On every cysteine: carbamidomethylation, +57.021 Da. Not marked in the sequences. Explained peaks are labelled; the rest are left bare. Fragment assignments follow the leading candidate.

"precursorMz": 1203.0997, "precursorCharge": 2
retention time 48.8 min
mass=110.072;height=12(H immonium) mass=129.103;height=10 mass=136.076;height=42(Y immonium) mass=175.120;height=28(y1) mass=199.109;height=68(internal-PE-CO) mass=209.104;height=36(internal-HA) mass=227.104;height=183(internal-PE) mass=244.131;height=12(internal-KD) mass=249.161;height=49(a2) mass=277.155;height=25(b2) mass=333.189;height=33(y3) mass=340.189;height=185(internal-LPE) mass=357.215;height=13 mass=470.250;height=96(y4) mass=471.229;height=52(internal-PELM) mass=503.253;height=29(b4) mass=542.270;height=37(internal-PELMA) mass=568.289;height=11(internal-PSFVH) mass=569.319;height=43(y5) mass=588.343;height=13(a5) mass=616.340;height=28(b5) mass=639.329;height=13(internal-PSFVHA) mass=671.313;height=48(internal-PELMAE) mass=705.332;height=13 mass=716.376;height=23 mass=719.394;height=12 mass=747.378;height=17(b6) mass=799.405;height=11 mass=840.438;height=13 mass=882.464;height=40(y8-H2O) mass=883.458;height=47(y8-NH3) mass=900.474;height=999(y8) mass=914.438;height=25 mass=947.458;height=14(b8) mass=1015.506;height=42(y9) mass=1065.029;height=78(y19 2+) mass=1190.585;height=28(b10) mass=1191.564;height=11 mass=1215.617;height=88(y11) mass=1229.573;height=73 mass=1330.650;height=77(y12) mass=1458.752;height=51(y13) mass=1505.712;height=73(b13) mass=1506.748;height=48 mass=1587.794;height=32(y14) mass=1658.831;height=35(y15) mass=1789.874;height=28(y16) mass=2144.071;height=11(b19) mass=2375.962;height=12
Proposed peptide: YLPELMAEKDSLDPSFVHASR
Chance of being right: 99%
Alternative assignments: none found
Mass error: +4.8 ppm | Explained intensity: 91% | Backbone bonds with an ion: 15 of 20 | Protein match: KH domain-containing, RNA-binding, signal transduction-associated protein 2 (KHDRBS2, Q5VWX1) | Position in protein: 6-26 | Organism: Homo sapiens | Residues whose order the peaks leave open: Y1-L2, P3-E4, S11-L12, P14-F16

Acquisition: Taxonomy: Homo sapiens. Protease: trypsin. Frag. method: HCD.